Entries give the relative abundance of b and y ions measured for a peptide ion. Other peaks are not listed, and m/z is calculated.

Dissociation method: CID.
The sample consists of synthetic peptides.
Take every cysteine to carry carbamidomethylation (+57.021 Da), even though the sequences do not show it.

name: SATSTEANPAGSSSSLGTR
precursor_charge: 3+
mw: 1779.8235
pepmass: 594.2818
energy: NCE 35
mz_values: [175.119, 260.124, 276.167, 333.188, 347.156, 354.188, 397.704, 426.215, 446.272, 448.204, 461.733, 510.259, 533.304, 567.281, 577.246, 602.799, 620.336, 648.284, 667.321, 707.368, 717.845, 761.361, 762.326, 794.400, 811.884, 851.422, 930.416]
intensity_values: [4, 9, 17, 100, 4, 9, 9, 17, 35, 13, 9, 70, 48, 52, 87, 9, 65, 9, 9, 74, 22, 26, 17, 26, 35, 78, 4]
annotation: ["y1", "b3", "y2", "y3", "b4", "y7^2+", "y8^2+", "y9^2+", "y4", "b5", "y10^2+", "y11^2+", "y5", "y12^2+", "b6", "y13^2+", "y6", "b7", "y14^2+", "y7", "y15^2+", "y16^2+", "b8", "y8", "y17^2+", "y9", "b10"]

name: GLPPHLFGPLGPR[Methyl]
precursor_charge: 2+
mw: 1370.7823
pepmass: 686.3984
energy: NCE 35
mz_values: [268.166, 502.277, 504.293, 515.298, 543.808, 553.346, 592.335, 601.346, 610.367, 615.361, 657.888, 757.436, 762.430, 819.451, 870.520, 1007.578, 1104.631]
intensity_values: [1, 2, 7, 1, 2, 10, 5, 100, 5, 5, 37, 6, 3, 1, 2, 1, 4]
annotation: ["b3", "b5", "y9^2+", "b10^2+", "b11^2+", "y5", "b12^2+", "y11^2+", "y6", "b6", "y12^2+", "y7", "b7", "b8", "y8", "y9", "y10"]

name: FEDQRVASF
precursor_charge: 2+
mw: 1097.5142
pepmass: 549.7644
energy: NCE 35
mz_values: [166.086, 253.118, 277.118, 324.155, 388.190, 392.145, 411.709, 423.224, 423.709, 467.225, 476.230, 520.204, 579.325, 676.305, 707.383, 775.373, 822.410, 846.410, 933.442, 951.453]
intensity_values: [15, 60, 37, 9, 2, 13, 2, 10, 10, 52, 5, 5, 13, 18, 17, 34, 82, 100, 25, 6]
annotation: ["y1", "y2", "b2", "y3", "b6^2+", "b3", "y7^2+", "y4", "b7^2+", "b8^2+", "y8^2+", "b4", "y5", "b5", "y6", "b6", "y7", "b7", "b8", "y8"]

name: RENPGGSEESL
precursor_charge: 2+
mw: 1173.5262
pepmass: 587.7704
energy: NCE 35
mz_values: [219.134, 286.151, 348.177, 400.194, 414.186, 477.219, 478.707, 497.247, 522.223, 554.268, 564.251, 611.290, 621.273, 698.322, 775.347, 827.364, 889.390, 956.407, 1043.439]
intensity_values: [20, 6, 5, 80, 4, 8, 11, 2, 100, 17, 11, 14, 11, 17, 65, 20, 4, 47, 8]
annotation: ["y2", "b2", "y3", "b3", "b8^2+", "y4", "b9^2+", "b4", "b10^2+", "b5", "y5", "b6", "y6", "b7", "y8", "b8", "y9", "b9", "b10"]

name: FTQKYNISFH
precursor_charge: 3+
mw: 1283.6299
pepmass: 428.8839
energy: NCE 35
mz_values: [156.077, 249.123, 252.134, 253.142, 303.145, 309.156, 334.674, 377.182, 390.177, 391.695, 448.237, 454.735, 491.753, 503.261, 505.277, 518.764, 565.287, 569.288, 617.304, 668.340, 780.367, 782.383, 908.462]
intensity_values: [17, 29, 3, 3, 4, 3, 3, 4, 49, 24, 6, 23, 3, 20, 3, 74, 10, 100, 6, 4, 6, 6, 1]
annotation: ["y1", "b2", "y4^2+", "b4^2+", "y2", "y5^2+", "b5^2+", "b3", "y3", "b6^2+", "b7^2+", "y7^2+", "b8^2+", "y4", "b4", "y8^2+", "b9^2+", "y9^2+", "y5", "b5", "y6", "b6", "y7"]

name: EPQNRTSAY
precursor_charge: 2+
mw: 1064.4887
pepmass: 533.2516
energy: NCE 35
mz_values: [182.081, 253.118, 340.150, 407.196, 420.204, 441.198, 442.715, 469.204, 597.299, 711.342, 839.401, 884.422]
intensity_values: [100, 61, 20, 2, 14, 36, 18, 5, 18, 27, 2, 5]
annotation: ["y1", "y2", "y3", "b7^2+", "y7^2+", "y4", "b8^2+", "b4", "y5", "y6", "y7", "b8"]